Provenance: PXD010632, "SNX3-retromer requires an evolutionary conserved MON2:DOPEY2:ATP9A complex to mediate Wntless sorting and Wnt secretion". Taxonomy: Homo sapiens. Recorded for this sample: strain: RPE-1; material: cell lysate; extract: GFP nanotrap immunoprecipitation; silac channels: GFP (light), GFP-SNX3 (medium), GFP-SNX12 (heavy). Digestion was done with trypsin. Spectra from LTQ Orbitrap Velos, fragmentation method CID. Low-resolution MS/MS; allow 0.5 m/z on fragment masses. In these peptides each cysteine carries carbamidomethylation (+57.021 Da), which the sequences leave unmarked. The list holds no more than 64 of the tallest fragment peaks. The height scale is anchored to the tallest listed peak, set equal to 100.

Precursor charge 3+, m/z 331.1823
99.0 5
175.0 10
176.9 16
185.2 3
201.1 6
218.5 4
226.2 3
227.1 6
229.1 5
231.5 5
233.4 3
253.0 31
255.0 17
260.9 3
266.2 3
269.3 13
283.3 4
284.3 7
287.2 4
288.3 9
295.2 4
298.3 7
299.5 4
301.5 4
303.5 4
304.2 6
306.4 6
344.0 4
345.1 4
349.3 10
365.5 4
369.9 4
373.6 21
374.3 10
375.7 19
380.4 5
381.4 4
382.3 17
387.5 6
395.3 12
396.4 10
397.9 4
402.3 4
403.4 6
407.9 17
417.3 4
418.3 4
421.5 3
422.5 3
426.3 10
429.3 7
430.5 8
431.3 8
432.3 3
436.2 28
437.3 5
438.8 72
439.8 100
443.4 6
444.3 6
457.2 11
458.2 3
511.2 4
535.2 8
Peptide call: IDDIVSGHK[+8.0142]
Match probability: 98%
Chemical formula: C36[13C]6H70N10[15N]2O15
Monoisotopic mass: 990.5226 Da
Error: +2.5 ppm
Explained intensity: 29%
From protein: T-complex protein 1 subunit gamma (CCT3, P49368)
Protein's organism: Homo sapiens
Observed mass: 990.525 Da
Residues whose order the peaks leave open: G7-K9
Fragment ions: 349.3 (y_3 +GHK[+8.0142]), 436.2 (y_4 +S), 535.2 (y_5 +V), 382.3 (y_7^2 +DI), 439.8 (y_8^2 +D), 344.0 (b_3 +IDD), 457.2 (b_4 +I), 437.3 (y_4+i), 458.2 (b_4+i)